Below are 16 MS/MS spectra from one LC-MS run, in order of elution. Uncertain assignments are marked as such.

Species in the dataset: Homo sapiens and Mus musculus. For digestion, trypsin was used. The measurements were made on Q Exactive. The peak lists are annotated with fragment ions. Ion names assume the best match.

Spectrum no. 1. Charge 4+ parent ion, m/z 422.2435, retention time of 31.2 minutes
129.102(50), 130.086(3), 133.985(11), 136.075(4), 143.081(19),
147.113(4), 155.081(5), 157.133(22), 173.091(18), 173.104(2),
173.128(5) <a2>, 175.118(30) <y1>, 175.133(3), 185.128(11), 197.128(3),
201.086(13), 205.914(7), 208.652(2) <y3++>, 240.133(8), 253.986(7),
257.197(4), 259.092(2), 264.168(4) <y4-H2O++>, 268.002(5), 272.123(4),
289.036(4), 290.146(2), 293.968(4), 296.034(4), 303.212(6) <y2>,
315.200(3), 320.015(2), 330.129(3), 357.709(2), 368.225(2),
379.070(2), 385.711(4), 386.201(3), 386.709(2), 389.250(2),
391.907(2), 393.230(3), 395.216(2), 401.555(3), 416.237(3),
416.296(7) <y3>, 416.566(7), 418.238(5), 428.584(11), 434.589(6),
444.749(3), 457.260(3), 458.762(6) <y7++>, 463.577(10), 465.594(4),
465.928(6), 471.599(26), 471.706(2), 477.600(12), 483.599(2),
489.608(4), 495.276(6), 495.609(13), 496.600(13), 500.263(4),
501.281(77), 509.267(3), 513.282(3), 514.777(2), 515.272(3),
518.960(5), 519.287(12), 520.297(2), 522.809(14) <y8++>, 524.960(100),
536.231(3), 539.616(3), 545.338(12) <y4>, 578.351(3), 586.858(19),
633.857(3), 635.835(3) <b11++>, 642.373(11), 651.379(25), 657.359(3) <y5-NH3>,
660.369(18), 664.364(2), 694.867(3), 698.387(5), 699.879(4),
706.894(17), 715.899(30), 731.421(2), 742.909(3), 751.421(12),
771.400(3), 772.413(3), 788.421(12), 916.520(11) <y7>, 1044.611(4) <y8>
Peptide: SLQELAKQ[+0.9840]LEEIKR (30%)

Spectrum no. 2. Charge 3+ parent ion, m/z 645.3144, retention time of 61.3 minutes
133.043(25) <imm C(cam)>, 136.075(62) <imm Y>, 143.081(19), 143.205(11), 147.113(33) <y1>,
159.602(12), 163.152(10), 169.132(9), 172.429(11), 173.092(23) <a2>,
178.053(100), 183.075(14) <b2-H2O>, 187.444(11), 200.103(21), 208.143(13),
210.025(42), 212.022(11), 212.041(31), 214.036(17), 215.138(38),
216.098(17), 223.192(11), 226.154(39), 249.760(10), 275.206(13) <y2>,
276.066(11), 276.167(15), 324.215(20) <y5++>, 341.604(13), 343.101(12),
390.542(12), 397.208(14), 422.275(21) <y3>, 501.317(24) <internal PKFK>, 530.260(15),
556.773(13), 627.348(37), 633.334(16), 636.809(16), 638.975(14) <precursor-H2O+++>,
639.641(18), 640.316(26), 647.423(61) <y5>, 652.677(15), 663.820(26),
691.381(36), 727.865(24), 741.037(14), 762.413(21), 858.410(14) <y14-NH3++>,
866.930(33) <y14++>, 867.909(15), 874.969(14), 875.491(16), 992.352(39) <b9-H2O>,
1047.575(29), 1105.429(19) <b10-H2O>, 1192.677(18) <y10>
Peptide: EAC[+57.0215]DQHGPDLYPKFKK via the M+1 peak (75%) / EAC[+57.0215]DQHGPDIYPKFKK via the M+1 peak (15%)
These differ only by I and L, which have the same mass.

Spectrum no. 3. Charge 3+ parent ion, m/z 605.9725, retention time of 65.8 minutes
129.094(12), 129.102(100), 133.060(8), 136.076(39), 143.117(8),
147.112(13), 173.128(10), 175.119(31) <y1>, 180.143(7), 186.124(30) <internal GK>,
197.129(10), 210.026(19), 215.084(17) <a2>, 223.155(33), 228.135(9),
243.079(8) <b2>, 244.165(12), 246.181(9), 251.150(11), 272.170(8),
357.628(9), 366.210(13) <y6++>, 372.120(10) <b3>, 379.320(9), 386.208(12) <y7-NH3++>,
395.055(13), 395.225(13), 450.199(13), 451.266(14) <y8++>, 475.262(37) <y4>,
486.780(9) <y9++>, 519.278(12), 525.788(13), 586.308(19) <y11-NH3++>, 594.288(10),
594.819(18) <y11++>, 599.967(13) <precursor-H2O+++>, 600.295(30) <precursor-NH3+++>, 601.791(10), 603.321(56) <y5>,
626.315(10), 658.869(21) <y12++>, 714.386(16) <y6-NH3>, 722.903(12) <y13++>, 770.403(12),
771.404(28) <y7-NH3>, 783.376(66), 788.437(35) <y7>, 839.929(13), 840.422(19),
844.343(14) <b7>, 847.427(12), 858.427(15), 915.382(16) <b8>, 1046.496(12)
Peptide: C[+39.9949]VEQKTDALGKQSVNR (75%)

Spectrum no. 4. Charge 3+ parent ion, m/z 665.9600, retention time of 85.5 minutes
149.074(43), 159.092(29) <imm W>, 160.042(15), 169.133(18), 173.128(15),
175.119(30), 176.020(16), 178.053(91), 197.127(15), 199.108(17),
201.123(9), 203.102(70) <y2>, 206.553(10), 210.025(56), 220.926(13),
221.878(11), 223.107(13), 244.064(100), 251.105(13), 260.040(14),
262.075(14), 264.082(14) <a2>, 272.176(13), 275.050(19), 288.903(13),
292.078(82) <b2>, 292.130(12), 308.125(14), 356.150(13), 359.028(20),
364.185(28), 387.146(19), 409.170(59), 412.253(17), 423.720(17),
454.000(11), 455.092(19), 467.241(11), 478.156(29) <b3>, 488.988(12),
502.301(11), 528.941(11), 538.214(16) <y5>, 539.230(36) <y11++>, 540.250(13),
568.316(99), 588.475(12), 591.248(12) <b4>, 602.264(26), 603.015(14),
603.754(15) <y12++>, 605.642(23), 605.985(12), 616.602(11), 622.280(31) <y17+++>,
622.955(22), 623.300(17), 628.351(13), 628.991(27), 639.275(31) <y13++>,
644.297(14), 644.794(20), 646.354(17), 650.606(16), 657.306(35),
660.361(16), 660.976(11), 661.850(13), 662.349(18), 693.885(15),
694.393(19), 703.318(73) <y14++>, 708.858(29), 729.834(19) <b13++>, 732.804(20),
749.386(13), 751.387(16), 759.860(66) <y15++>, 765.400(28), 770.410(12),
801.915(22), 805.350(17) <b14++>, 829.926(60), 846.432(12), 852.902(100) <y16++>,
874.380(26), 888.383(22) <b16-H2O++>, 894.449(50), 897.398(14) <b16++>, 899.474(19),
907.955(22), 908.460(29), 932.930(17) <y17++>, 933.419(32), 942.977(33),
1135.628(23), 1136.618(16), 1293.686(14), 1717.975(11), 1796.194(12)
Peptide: MC[+57.0215]WLKAEGPGRGDEPSPS plus a sodium ion in place of a proton (+21.982 Da), site not determined (90%)
Species: Homo sapiens

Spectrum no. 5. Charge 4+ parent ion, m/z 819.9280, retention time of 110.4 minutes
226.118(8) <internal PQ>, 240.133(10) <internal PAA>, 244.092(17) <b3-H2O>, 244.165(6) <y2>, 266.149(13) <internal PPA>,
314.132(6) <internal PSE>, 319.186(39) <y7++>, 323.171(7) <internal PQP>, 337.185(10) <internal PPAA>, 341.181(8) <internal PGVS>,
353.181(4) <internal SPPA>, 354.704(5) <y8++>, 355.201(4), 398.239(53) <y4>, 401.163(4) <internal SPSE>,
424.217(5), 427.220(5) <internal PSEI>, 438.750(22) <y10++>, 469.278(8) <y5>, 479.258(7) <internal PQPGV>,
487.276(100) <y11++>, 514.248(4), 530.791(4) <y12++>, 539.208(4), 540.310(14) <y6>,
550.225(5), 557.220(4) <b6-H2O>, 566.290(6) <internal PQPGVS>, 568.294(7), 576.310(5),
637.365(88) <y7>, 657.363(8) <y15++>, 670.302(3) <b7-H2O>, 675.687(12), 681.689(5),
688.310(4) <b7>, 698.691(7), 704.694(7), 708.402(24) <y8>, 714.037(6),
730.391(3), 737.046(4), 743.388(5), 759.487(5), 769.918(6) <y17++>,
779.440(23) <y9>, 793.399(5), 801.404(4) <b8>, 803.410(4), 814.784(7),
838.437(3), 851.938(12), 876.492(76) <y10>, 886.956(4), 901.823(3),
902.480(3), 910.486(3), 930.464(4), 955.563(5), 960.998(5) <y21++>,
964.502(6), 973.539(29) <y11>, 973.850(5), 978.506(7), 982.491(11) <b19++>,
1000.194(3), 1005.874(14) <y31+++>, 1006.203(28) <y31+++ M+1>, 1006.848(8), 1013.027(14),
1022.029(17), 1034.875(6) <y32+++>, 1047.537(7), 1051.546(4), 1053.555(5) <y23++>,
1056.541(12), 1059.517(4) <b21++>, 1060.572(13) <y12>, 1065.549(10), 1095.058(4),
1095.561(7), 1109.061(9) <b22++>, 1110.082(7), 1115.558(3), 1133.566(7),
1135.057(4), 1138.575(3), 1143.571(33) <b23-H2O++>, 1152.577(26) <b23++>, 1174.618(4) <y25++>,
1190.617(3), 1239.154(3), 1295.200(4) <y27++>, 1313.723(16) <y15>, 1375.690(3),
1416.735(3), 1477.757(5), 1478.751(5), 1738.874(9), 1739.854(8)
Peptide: SSSPSEILQELGKGSTHPQPGVSPPAAPAAPGPK (99%)
PTMs: none; Calculated mass: 3275.6786 Da; Species: Homo sapiens; Peptide ends: one end was not made by the enzyme

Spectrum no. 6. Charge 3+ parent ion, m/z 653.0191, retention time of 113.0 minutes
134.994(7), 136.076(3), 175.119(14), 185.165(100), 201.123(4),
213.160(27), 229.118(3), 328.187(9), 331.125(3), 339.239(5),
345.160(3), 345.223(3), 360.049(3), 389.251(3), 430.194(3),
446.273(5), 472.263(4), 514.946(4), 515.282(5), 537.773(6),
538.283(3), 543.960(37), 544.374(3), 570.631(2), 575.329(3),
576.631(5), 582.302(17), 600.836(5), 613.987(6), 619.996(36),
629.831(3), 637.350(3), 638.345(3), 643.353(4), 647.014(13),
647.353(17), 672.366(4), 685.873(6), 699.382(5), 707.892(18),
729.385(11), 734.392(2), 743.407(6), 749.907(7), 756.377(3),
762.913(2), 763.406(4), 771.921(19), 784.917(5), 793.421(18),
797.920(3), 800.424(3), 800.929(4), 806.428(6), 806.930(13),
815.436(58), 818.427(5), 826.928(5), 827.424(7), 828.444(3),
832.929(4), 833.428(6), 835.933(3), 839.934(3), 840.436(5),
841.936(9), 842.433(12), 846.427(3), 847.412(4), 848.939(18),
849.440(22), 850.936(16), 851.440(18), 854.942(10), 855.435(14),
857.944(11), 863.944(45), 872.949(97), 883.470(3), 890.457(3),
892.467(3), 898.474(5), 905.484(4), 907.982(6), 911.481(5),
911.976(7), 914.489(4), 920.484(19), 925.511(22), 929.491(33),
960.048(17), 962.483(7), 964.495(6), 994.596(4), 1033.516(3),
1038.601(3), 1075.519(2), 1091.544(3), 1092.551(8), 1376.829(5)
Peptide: none found

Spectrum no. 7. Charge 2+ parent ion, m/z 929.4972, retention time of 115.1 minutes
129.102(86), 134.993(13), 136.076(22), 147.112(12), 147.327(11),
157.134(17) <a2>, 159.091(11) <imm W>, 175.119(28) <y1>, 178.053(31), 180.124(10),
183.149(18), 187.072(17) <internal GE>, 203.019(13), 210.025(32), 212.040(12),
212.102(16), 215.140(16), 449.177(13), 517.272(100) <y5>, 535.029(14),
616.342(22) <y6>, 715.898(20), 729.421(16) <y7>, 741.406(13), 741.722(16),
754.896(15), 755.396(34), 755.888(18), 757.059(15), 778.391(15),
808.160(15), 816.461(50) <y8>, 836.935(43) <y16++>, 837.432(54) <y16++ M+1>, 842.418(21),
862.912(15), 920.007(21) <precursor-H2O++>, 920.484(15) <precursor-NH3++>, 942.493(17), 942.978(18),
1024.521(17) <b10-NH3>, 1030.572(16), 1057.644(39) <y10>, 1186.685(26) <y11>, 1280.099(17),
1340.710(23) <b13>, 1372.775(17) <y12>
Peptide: ALGGEGWEKLSLVPSSAR via the M+1 peak (99%)
PTMs: none; Calculated mass: 1855.9792 Da; Species: Homo sapiens

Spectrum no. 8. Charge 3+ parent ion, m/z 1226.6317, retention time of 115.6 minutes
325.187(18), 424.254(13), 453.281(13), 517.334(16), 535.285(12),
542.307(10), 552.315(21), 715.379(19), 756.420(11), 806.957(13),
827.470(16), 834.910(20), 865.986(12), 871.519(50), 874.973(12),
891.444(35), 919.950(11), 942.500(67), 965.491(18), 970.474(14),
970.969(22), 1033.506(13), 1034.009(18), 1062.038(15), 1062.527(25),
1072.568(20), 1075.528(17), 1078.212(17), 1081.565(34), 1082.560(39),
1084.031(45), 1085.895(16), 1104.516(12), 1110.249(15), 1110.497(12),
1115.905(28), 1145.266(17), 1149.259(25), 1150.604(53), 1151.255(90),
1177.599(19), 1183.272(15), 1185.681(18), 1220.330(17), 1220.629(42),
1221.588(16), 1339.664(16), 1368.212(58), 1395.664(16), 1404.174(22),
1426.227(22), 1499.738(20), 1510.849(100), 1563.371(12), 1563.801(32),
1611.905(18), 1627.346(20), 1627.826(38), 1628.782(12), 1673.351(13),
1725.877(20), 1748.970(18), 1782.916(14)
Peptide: no confident match

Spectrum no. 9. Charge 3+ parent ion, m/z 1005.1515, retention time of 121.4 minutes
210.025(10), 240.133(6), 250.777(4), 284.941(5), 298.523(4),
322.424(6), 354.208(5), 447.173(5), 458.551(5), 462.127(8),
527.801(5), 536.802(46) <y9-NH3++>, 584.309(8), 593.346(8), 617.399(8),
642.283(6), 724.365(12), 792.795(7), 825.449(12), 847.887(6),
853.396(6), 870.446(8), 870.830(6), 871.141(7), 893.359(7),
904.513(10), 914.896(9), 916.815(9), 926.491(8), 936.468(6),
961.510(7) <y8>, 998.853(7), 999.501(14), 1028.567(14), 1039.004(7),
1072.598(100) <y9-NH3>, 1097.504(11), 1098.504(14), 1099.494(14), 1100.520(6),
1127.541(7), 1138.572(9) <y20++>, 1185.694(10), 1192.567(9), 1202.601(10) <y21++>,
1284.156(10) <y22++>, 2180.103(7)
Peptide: N[+0.9840]AEMYKLSSEQFHEAASKMESTIKPR (45%) / NAEMYKLSSEQFHEAASKMESTIKPR via the M+1 peak (15%)
Either deamidation, or the instrument picked a heavier isotope.

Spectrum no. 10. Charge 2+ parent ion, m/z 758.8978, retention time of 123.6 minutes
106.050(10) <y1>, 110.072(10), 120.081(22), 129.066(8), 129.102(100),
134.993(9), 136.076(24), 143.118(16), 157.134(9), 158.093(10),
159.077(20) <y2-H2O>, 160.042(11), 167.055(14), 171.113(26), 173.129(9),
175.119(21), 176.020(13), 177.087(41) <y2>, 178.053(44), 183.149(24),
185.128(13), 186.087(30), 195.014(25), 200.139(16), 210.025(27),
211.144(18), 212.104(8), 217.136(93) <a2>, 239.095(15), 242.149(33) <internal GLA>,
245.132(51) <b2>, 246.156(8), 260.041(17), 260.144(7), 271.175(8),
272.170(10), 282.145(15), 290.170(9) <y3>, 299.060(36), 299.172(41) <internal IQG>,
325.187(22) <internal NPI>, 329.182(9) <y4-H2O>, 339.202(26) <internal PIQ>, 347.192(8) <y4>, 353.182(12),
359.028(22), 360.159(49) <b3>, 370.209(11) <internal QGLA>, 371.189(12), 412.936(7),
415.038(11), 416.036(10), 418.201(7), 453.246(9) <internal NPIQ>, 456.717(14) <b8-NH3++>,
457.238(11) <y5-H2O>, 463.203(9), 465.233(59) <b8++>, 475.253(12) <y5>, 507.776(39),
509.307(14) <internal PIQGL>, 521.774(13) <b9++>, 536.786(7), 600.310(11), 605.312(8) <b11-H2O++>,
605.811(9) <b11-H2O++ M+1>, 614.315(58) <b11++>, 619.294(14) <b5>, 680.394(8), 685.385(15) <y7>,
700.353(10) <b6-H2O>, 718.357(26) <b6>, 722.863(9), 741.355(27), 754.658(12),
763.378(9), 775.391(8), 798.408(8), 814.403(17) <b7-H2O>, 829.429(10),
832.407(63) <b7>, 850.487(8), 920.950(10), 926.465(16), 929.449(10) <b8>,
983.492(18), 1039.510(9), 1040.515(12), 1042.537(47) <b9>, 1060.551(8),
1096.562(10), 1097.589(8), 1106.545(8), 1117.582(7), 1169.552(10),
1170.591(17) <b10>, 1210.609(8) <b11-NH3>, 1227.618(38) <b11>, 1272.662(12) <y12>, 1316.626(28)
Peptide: MLDMKVNPIQGLAS (99%)
PTMs: none; Calculated mass: 1515.7789 Da; Species: Homo sapiens; Peptide ends: one end was not made by the enzyme

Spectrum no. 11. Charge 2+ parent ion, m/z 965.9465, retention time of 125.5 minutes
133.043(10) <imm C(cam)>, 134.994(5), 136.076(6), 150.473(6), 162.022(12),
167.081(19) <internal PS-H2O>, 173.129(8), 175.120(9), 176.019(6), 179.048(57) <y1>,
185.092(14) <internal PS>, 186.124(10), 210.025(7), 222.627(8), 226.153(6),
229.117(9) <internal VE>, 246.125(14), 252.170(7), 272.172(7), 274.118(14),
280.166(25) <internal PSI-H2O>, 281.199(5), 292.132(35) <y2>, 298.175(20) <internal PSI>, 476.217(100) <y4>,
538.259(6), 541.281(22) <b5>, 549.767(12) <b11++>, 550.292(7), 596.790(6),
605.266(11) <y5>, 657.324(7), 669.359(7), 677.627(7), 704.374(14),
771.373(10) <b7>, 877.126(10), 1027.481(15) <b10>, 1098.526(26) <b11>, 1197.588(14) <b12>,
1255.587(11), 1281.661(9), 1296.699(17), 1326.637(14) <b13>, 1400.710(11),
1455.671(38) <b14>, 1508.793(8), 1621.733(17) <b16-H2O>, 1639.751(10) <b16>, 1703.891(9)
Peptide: C[+39.9949]VKAVTEGAQAVEEPSIC[+57.0215] (70%)

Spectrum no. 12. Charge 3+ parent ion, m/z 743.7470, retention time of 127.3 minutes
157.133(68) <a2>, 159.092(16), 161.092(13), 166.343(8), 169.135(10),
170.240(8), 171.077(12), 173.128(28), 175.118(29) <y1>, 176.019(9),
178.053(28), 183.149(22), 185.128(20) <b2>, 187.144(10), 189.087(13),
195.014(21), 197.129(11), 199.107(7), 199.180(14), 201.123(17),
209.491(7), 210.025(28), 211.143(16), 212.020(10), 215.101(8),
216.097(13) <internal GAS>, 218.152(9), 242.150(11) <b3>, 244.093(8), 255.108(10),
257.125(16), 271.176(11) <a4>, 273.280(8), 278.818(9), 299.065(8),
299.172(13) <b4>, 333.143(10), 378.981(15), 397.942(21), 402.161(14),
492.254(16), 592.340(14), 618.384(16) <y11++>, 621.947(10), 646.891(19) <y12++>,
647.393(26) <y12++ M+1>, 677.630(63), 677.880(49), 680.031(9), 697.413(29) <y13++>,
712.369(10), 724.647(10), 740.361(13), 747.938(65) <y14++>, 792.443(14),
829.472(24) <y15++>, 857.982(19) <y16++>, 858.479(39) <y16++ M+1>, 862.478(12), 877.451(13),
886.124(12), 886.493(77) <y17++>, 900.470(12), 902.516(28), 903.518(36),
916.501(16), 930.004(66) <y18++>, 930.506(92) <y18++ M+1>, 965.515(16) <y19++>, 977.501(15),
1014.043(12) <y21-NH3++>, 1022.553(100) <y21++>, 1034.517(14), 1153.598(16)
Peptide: ALGGASGGYTTGPGPLVSLLRQR via the M+1 peak (99%)
PTMs: none; Calculated mass: 2227.2073 Da; Species: Homo sapiens

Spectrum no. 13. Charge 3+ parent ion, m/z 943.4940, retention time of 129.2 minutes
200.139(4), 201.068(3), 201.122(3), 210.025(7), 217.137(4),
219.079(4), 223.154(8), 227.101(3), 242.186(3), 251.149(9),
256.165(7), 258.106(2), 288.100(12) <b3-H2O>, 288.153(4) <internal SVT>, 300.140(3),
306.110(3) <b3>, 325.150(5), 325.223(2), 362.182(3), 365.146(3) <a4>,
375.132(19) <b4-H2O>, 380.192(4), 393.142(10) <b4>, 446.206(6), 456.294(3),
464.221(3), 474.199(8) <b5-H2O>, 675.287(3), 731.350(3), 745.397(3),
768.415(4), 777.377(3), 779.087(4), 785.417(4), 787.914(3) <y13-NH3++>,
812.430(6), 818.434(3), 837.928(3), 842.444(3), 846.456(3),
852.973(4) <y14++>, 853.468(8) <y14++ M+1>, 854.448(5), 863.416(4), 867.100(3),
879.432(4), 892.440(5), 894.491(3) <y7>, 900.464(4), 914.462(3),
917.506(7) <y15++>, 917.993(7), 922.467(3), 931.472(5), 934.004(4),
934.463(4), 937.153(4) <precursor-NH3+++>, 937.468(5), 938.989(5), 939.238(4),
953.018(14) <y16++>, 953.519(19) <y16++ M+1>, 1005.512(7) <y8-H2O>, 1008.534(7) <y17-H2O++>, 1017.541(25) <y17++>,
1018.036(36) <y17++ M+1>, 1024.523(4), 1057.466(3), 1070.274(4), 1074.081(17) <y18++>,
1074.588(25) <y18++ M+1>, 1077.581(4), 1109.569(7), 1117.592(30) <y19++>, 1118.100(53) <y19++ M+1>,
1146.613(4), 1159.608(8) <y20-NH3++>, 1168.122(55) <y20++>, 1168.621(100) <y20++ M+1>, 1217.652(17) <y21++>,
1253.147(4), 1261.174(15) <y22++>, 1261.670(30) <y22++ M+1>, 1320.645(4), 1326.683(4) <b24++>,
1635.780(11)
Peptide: SSMSVTSLEAELQAKIQESHPELRR via the M+2 peak (90%)
PTMs: none; Calculated mass: 2825.4342 Da; Species: Homo sapiens

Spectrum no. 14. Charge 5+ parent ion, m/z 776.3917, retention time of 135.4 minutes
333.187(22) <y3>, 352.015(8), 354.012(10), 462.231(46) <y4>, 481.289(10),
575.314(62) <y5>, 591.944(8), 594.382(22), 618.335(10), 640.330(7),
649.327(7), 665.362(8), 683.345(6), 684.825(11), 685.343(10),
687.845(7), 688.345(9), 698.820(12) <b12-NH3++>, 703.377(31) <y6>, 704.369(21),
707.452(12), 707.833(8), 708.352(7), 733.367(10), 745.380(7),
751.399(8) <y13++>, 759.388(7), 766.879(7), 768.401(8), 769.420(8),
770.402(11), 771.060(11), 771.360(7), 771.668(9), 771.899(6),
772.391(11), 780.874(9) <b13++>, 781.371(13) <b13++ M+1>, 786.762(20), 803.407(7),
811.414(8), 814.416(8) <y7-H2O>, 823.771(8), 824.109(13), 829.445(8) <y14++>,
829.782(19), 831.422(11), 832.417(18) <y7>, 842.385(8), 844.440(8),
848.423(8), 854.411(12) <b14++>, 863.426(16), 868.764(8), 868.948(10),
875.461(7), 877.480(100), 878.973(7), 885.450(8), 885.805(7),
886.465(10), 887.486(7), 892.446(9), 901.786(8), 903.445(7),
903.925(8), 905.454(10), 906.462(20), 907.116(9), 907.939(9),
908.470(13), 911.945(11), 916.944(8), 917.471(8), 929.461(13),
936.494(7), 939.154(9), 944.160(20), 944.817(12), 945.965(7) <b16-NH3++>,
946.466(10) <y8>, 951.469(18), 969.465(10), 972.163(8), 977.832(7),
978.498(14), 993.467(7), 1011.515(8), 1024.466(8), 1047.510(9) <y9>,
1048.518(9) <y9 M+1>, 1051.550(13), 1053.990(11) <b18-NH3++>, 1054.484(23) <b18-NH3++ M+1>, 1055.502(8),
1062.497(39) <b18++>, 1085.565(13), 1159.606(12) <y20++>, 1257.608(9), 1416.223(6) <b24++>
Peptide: WDQSTFIGRANHFFTVTDPRN[+0.9840]ILLTNEQLESAR (35%) / WDQSTFIGRAN[+0.9840]HFFTVTDPRNILLTNEQLESAR (20%) / WDQSTFIGRANHFFTVTDPRNILLTNEQLESAR via the M+1 peak (15%)

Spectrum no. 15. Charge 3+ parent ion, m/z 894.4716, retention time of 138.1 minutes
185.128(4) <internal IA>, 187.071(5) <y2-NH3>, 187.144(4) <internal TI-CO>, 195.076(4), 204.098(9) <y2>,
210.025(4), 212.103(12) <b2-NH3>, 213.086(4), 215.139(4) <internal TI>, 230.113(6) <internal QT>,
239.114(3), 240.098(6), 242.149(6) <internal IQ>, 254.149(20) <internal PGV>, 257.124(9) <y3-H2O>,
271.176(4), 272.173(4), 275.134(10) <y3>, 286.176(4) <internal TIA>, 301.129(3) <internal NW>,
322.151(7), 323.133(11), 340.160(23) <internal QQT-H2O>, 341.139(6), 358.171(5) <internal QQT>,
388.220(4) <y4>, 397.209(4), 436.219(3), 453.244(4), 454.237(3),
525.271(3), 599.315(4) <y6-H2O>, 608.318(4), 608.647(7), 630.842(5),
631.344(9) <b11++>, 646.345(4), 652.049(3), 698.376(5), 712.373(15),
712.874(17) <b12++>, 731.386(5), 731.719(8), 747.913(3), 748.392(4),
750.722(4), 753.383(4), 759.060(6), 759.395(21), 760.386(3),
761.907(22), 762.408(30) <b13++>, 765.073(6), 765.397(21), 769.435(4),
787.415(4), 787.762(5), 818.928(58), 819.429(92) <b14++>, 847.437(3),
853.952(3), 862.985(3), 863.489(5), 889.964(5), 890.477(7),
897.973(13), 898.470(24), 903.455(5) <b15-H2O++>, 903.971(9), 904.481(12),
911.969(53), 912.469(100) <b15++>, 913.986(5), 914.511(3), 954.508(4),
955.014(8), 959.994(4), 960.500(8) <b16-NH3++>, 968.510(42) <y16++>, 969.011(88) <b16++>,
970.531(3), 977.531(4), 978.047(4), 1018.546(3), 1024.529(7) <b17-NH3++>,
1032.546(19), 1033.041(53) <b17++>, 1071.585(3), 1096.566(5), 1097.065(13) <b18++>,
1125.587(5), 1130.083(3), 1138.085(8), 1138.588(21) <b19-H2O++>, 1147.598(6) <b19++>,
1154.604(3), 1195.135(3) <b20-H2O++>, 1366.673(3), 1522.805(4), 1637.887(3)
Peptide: [+43.0058]-GKPGVYTKVC[+57.0215]KYVNWIQQTIAAN (75%)

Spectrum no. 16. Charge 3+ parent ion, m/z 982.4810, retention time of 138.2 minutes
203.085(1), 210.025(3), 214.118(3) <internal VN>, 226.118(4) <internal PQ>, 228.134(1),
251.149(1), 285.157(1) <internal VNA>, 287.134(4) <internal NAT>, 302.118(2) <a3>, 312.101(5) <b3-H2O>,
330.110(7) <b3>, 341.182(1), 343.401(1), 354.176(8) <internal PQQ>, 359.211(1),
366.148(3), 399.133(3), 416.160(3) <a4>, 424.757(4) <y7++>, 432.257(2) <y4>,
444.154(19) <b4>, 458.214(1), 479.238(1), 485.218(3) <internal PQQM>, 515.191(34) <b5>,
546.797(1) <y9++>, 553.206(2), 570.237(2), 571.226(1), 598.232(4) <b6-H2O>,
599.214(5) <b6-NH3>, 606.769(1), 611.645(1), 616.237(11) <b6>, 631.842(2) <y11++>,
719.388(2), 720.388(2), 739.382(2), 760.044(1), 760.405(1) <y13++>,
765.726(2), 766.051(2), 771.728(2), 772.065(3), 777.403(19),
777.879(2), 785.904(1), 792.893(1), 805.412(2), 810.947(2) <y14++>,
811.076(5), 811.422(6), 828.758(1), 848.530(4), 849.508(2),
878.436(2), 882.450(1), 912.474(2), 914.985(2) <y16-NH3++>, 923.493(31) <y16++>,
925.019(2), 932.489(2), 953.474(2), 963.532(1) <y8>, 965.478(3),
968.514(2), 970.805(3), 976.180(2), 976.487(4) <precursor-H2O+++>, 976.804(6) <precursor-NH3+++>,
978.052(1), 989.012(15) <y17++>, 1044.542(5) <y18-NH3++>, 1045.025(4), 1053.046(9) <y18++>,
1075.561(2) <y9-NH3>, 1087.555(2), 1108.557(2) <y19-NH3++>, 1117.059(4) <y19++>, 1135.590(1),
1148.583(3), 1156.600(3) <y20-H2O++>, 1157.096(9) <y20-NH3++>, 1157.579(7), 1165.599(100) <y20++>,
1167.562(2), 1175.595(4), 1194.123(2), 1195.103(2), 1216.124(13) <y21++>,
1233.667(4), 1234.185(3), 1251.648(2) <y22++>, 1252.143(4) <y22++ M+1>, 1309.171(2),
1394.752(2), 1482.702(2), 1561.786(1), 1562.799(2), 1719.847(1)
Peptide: C[+39.9949]SVNATPQQMPQTEKAVEDFLRSIGR (70%)